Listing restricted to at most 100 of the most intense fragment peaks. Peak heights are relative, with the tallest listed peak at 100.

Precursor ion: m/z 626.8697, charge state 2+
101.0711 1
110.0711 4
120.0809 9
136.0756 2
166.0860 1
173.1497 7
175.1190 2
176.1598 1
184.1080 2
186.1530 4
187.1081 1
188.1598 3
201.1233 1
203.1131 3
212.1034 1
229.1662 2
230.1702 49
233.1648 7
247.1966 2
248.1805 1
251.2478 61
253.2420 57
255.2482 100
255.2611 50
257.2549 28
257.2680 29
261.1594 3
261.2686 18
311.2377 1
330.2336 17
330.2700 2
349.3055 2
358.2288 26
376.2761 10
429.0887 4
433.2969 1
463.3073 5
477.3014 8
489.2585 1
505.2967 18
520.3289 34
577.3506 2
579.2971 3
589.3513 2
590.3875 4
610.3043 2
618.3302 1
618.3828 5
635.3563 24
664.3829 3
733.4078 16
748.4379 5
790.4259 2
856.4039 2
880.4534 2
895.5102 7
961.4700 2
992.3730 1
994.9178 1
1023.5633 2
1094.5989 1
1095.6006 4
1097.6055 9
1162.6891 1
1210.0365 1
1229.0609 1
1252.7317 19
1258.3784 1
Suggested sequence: [TMT6plex]-QFIN[Deamidated]GSK[TMT6plex] - 0.99
PTMs: a TMT 6/10/11-plex tag on the N-terminus, deamidation on N4 and a TMT 6/10/11-plex tag on K7
Elemental formula: C51[13C]8H95N11[15N]2O16
Calculated monoisotopic mass: 1251.7229 Da
Precursor mass error: +1.6 ppm
Share of listed intensity explained: 37%
Bond coverage: 6 of 6
Neutral mass: 1251.725 Da
Order not fixed by the main ion series: none
Fragment matches: 376.2761 is y1, 463.3073 is y2, 520.3289 is y3, 635.3563 is y4, 748.4379 is y5, 895.5102 is y6, 358.2288 is b1, 505.2967 is b2, 618.3828 is b3, 733.4078 is b4, 790.4259 is b5, 618.3302 is y4-NH3, 330.2336 is a1, 477.3014 is a2, 590.3875 is a3, 1252.7317 is parent, 101.0711 is imm(Q), 120.0809 is imm(F), 230.1702 is tag ion

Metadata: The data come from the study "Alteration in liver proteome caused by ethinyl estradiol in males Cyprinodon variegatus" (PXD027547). This one is from Cyprinodon variegatus. Digested with trypsin. The instrument used was LTQ Orbitrap Elite.